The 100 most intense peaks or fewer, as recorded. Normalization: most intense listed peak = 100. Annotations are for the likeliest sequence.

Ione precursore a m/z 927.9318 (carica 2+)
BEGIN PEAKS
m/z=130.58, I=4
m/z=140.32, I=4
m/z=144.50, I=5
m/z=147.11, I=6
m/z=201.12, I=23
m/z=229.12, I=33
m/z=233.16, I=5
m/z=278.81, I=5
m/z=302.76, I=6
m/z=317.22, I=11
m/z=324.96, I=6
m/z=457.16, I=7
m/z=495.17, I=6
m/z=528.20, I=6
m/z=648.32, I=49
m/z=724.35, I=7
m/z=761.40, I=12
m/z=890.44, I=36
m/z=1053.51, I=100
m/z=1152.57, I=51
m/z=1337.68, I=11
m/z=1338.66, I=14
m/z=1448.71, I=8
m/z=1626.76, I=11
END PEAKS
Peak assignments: 147.11 -> y1, 317.22 -> y3, 648.32 -> y6, 761.40 -> y7, 890.44 -> y8, 1053.51 -> y9, 1152.57 -> y10, 1337.68 -> y12, 1626.76 -> y15, 229.12 -> b2, 201.12 -> a2
Candidate sequences: {"VESSDGQVYEISDEAVK": "99%"}
Calculated mass: 1853.8531 Da
Explained intensity: 81%
Bond coverage: 9 of 16
Order not fixed by the main ion series: V1-E2, S3-D5, G6-Q7, S12-E14, A15-V16

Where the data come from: The biological material was derived from Caenorhabditis elegans. The study asks whether mild iron depletion, through frataxin silencing or the iron chelator bipyridine, protects C. elegans against hypoxia-, age- and proteotoxicity-induced neuromuscular decline, possibly by counteracting ferroptosis. Proteomics of worm lysates was used to examine the mechanism. The sample: material: whole worms; extract: tryptic digest of worm lysate. Peptides were produced with trypsin as the protease. Spectra were acquired on Q Exactive.